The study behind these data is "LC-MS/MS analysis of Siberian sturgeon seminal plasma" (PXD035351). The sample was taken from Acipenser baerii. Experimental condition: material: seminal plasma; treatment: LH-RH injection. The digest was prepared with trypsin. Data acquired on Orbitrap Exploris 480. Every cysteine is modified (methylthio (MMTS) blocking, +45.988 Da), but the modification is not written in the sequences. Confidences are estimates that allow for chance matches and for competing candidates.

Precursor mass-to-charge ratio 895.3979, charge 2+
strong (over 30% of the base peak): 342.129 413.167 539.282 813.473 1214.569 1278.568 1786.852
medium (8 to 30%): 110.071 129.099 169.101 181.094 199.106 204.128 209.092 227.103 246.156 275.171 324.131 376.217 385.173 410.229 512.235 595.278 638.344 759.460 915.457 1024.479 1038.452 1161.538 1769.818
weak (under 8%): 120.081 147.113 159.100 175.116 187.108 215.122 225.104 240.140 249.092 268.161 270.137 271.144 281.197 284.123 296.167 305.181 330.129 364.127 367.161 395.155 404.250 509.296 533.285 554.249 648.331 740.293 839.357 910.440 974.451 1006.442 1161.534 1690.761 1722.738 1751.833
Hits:
1. [Delta:H(2)C(2)]-EADAVTM[Oxidation]DGGYVYTAGK (prob. 90%)
PTMs: an acetaldehyde adduct on the N-terminus and oxidation on M7; Explained intensity: 48%; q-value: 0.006
Ions assigned: 147.11 (y1), 187.11 (y2-NH3), 199.11 (a2), 209.09 (b2-H2O), 227.10 (b2), 249.09 (internal TM[Oxidation]), 275.17 (y3), 342.13 (b3), 376.22 (y4), 385.17 (a4), 395.16 (b4-H2O), 413.17 (b4), 512.24 (b5), 539.28 (y5), 595.28 (b6-H2O), 915.46 (y9), 1214.57 (y12-CH4SO), 1278.57 (y12)